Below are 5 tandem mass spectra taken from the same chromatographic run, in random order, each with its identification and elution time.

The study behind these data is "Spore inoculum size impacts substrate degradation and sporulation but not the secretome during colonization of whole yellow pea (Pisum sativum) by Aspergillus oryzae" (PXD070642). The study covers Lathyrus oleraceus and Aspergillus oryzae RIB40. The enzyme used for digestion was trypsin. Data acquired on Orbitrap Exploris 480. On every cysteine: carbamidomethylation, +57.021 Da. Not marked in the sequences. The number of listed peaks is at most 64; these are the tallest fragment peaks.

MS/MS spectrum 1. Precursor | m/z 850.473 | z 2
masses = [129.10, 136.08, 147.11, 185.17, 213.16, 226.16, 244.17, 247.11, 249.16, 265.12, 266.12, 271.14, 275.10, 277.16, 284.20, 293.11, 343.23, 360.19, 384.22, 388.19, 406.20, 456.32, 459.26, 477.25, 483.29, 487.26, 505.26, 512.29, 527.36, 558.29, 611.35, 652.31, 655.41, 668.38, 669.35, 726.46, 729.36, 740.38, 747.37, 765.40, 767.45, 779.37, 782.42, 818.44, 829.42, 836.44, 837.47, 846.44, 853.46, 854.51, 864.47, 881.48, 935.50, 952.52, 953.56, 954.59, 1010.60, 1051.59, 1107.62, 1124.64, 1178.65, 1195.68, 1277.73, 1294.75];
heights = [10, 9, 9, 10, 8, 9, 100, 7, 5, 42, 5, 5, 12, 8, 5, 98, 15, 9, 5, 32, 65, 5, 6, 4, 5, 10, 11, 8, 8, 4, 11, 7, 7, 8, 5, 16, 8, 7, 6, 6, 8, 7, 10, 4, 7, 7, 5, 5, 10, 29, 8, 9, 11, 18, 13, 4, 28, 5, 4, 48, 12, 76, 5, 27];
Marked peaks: 147.11 -> y1 +K; 244.17 -> y2 +P; 343.23 -> y3 +V; 456.32 -> y4 +L; 527.36 -> y5 +A; 655.41 -> y6 +Q; 726.46 -> y7 +A; 854.51 -> y8 +Q; 1010.60 -> y10 +GV; 1124.64 -> y11 +N; 1195.68 -> y12 +A; 1294.75 -> y13 +V; 293.11 -> b2 +EY; 406.20 -> b3 +L; 505.26 -> b4 +V; 747.37 -> b7 +ANG; 846.44 -> b8 +V; 129.10 -> y1-H2O; 226.16 -> y2-H2O; 1107.62 -> y11-NH3; 1178.65 -> y12-NH3; 1277.73 -> y13-NH3; 275.10 -> b2-H2O; 388.19 -> b3-H2O; 487.26 -> b4-H2O; 558.29 -> b5-H2O; 729.36 -> b7-H2O; 265.12 -> a2; 818.44 -> a8; 185.17 -> internal LV-CO; 213.16 -> internal LV; 249.16 -> internal YL-CO; 271.14 -> internal NGV; 277.16 -> internal YL; 284.20 -> internal LVA; 384.22 -> internal AQAL; 136.08 -> Y immonium
Proposed peptide: EYLVANGVQAQALVPK
Conf.: 0.99
Competing matches: none
Eluted at 58.7 min

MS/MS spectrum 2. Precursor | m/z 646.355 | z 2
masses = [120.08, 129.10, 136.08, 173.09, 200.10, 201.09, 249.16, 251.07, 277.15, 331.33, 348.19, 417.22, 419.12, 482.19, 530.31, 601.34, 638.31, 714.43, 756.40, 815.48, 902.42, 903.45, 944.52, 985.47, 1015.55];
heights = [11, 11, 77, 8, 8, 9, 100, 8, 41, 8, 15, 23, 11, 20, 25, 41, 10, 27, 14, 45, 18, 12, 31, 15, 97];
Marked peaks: 417.22 -> y4; 530.31 -> y5 +L; 601.34 -> y6 +A; 714.43 -> y7 +L; 815.48 -> y8 +T; 944.52 -> y9 +E; 1015.55 -> y10 +A; 277.15 -> b2 +YI; 348.19 -> b3 +A; 249.16 -> a2; 173.09 -> internal AE-CO; 201.09 -> internal AE; 136.08 -> Y immonium
Proposed peptide: YIAETLALGQGR
Conf.: 0.99
Competing matches: none
Eluted at 50.5 min

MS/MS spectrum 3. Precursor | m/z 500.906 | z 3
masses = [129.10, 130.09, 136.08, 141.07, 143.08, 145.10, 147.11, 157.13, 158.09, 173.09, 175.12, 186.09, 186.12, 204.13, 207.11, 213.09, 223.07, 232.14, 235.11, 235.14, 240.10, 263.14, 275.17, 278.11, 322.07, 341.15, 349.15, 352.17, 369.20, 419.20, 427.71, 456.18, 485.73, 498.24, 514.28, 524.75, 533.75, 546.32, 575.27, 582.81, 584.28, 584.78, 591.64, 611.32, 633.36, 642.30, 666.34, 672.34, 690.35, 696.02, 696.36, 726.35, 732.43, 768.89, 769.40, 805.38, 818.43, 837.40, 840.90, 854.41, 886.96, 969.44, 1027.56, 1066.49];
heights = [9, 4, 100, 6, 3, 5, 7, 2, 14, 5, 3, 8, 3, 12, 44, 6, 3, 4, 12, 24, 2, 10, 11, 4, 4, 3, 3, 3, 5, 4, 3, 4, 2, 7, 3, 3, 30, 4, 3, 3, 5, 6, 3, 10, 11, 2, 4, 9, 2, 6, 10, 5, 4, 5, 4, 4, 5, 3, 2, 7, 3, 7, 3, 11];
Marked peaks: 175.12 -> y1 +R; 232.14 -> y2 +G; 369.20 -> y3 +H; 498.24 -> y4 +E; 611.32 -> y5 +I; 726.35 -> y6 +D; 854.41 -> y7 +Q; 427.71 -> y7++; 969.44 -> y8 +D; 1066.49 -> y9 +P; 533.75 -> y9++; 584.28 -> y10++ +T; 263.14 -> b2 +VY; 158.09 -> y1-NH3; 352.17 -> y3-NH3; 419.20 -> y7-NH3++; 524.75 -> y9-H2O++; 575.27 -> y10-H2O++; 235.14 -> a2; 145.10 -> internal AT-CO; 173.09 -> internal AT; 213.09 -> internal PD; 341.15 -> internal PDQ; 136.08 -> Y immonium; 584.78 -> y10++ 13C
Proposed peptide: VYATPDQDIEHGR
Conf.: 0.99
Competing matches: none
Another precursor seems to contribute: AYNAAGGQHVDSIGHGTHVSGTIAGK [z=5] - 147.11 -> y1; 204.13 -> y2; 235.11 -> b2; 275.17 -> y3; 349.15 -> b3; 546.32 -> y6; 732.43 -> y8; 1027.56 -> y11
Eluted at 28.4 min

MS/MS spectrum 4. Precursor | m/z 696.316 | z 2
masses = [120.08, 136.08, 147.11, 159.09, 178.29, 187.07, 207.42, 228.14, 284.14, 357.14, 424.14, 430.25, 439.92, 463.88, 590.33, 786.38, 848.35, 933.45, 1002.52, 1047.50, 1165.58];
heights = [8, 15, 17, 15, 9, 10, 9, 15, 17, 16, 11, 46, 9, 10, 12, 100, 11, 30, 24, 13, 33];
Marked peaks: 147.11 -> y1 +K; 430.25 -> y3 +PW; 786.38 -> y7; 933.45 -> y8 +F; 1047.50 -> y9 +N; 187.07 -> b2 +AD; 284.14 -> internal PW; 357.14 -> internal PSGD; 120.08 -> F immonium; 159.09 -> W immonium
Proposed peptide: ADGTNFPSGDPWK
Conf.: 0.99
Competing matches: none
Eluted at 48.9 min

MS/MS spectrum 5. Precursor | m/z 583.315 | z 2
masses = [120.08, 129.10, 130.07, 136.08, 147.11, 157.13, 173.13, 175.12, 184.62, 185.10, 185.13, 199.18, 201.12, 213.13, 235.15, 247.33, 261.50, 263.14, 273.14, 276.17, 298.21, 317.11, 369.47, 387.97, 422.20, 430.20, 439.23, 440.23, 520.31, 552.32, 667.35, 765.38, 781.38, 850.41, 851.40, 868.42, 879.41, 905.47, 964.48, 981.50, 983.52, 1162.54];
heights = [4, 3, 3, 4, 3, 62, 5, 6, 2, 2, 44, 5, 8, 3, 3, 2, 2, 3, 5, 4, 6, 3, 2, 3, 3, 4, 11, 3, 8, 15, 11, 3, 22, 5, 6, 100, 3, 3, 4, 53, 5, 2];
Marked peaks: 175.12 -> y1 +R; 276.17 -> y2 +T; 439.23 -> y3 +Y; 552.32 -> y4 +I; 667.35 -> y5 +D; 781.38 -> y6 +N; 868.42 -> y7 +S; 981.50 -> y8 +I; 185.13 -> b2 +AL; 298.21 -> b3 +I; 422.20 -> y3-NH3; 850.41 -> y7-H2O; 964.48 -> y8-NH3; 157.13 -> a2; 173.13 -> internal IS-CO; 201.12 -> internal IS; 317.11 -> internal SND; 430.20 -> internal ISND; 136.08 -> Y immonium; 851.40 -> y7-H2O 13C
Proposed peptide: ALISNDIYTR
Conf.: 0.99
Competing matches: none
Eluted at 45.4 min